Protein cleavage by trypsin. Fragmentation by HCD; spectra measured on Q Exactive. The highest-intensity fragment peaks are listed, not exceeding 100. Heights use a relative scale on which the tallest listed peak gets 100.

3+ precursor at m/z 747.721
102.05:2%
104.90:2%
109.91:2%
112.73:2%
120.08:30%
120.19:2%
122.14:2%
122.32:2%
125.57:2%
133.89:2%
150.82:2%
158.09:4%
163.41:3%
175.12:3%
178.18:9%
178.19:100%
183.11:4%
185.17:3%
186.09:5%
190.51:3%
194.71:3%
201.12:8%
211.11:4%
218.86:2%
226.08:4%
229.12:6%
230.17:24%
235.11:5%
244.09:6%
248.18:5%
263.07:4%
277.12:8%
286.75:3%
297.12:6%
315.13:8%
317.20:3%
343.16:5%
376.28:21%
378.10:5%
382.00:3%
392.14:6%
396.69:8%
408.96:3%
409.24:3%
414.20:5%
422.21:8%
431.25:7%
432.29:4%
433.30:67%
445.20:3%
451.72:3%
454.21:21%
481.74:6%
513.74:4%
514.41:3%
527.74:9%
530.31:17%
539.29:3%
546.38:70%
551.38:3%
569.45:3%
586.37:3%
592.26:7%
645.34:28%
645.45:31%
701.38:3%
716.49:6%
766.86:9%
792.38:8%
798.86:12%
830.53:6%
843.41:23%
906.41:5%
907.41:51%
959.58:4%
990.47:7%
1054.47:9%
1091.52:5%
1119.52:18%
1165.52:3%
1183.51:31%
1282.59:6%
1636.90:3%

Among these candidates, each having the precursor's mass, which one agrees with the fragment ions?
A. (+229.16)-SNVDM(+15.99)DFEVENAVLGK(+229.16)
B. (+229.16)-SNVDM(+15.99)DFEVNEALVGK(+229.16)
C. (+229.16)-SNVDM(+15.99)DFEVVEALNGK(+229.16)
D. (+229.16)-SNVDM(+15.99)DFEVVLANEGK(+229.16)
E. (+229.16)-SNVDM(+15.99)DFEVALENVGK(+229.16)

Answer: A
b and y ion matches: 16 for A, 14 for B, 12 for C, 12 for D and 12 for E.

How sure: 0.99
Labelled peaks: 546.38 [y3+]; 433.30 [y2+]; 907.41 [b6+]; 645.45 [y4+]; 1183.51 [b8+]; 120.08 [F immonium]; 645.34 [b4+]; 230.17 [cleaved tag]; 843.41 [b6-CH4SO+]; 376.28 [y1+]; 1119.52 [b8-CH4SO+]; 530.31 [b3+]; 1054.47 [b7+]; 315.13 [int ENA]; 792.38 [b5+]; 201.12 [int EV-CO]; 277.12 [int FE]; 431.25 [b2+]; 990.47 [b7-CH4SO+]; 229.12 [int EV]; 297.12 [int ENA-H2O]; 830.53 [y6+]; 1282.59 [b9+]; 244.09 [int EN]; 716.49 [y5+]; 392.14 [int DFE]; 414.20 [int VENA]; 186.09 [int NA]; 343.16 [int VEN]; 378.10 [int DM(+15.99)D]; 959.58 [y7+]; 263.07 [int DM(+15.99)]; 211.11 [int EV-H2O]; 158.09 [int NA-CO]; 226.08 [int EN-H2O]; 317.20 [b1+]; 102.05 [E immonium]